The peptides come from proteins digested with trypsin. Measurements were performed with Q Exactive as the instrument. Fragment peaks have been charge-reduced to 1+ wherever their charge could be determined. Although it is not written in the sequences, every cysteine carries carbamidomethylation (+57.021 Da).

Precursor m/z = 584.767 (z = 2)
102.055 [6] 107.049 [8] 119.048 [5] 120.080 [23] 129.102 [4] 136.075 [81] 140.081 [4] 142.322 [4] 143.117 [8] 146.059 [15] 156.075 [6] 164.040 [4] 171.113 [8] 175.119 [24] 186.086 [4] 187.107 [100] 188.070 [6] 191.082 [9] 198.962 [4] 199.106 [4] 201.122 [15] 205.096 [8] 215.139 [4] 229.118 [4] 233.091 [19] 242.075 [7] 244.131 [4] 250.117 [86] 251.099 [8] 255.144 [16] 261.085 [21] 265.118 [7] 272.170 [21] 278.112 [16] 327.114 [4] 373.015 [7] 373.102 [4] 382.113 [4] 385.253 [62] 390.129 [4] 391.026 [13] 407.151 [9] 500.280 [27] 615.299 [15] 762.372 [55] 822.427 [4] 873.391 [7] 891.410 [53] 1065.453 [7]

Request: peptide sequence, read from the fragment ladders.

Precursor m/z = 584.767, charge = 2+, neutral mass = 1167.519 Da.

y-ion series, C-terminus onward, starting at 19.018 (water plus a proton):
y1 175.119: +156.101 = R
y2 272.170: +97.051 = P
y3 385.253: +113.083 = L/I
y4 500.280: +115.027 = D
y5 615.299: +115.019 = D
y6 762.372: +147.073 = F
y7 891.410: +129.038 = E
Gap from the last y ion to MH+: 277.12 = possibly N + Y

From the N-terminus, the b series, with one proton (1.007) as its origin:
b2 278.112: +277.105 = possibly N + Y
b3 407.151: +129.039 = E

What the steps support is [277.105]EFDDLPR; they leave the rest open. Mass does not tell L from I, so L stands for either.

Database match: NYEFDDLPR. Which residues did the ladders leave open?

277.105: NY, 277.106 by calculation
The peptide's calculated mass is 1167.520 Da.

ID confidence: 99%
Fragment matches:
y1+	175.119
y2+	272.170
y3+	385.253
y4+	500.280
y5+	615.299
y6+	762.372
y7+	891.410
b2+	278.112
b3+	407.151
y2-NH3+	255.144
y7-H2O+	873.391
b2-NH3+	261.085
b3-NH3+	390.129
a2+	250.117
internal DL-CO	201.122
internal DL	229.118
imm(E)	102.055
imm(F)	120.080
imm(Y)	136.075